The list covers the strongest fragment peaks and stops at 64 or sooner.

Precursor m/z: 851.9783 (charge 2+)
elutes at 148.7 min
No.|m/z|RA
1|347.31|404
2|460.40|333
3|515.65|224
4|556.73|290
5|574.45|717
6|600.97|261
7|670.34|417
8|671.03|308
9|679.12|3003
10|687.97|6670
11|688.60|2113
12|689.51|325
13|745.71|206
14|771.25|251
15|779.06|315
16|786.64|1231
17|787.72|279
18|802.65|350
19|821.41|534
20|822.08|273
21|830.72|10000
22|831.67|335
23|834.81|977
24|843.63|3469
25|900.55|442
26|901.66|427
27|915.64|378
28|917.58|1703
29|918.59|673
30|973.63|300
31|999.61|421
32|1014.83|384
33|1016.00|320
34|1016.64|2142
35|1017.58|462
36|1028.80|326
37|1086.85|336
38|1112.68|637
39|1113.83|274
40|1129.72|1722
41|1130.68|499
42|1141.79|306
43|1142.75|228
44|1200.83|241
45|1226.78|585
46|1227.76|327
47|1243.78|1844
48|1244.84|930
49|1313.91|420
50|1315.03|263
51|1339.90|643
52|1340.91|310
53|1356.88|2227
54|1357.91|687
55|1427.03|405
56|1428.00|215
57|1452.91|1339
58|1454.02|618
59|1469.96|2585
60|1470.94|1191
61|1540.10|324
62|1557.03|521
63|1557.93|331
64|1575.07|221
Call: [+43.0058]-GIDGFRLDVINLISK, probability 85%
Modifications: carbamylation on the N-terminus
Theoretical neutral mass: 1701.9414 Da
Precursor mass error: +0.4 ppm
Intensity explained: 59%
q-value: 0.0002
Protein match: Trehalose-6-phosphate hydrolase (treA, P39795)
Position in protein: 196-210
Protein's organism: Bacillus subtilis
Measured neutral mass: 1701.942 Da
Residues the ladder does not order: G1-I2, G4-R6, L7-D8
Peak assignments:
347.31,y3
460.40,y4
574.45,y5
679.12,b12^2 or y12-H2O^2
687.97,y12^2
689.51,b6
745.71,y13^2
786.64,y7
787.72,y7 M+1
900.55,b8-NH3
917.58,b8
918.59,b8 M+1
999.61,b9-NH3
1014.83,y9
1016.64,b9
1017.58,b9 M+1
1112.68,b10-NH3
1113.83,b10-NH3 M+1
1129.72,b10
1130.68,b10 M+1
1226.78,b11-NH3
1227.76,b11-NH3 M+1
1243.78,b11
1244.84,b11 M+1
1339.90,b12-NH3
1340.91,b12-NH3 M+1
1356.88,b12
1452.91,b13-NH3
1454.02,b13-NH3 M+1
1469.96,b13
1470.94,b13 M+1
1557.03,b14
1557.93,b14 M+1

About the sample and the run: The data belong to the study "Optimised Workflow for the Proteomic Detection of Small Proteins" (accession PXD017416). The sample material stems from Bacillus subtilis subsp. subtilis str. 168. The sample: strain: 168 trp+; material: cells; extract: Lys-C digest; method: LTQ Orbitrap Elite, CID. Fragmentation used: CID. Fragment masses are of low resolution, good to about 0.5 m/z.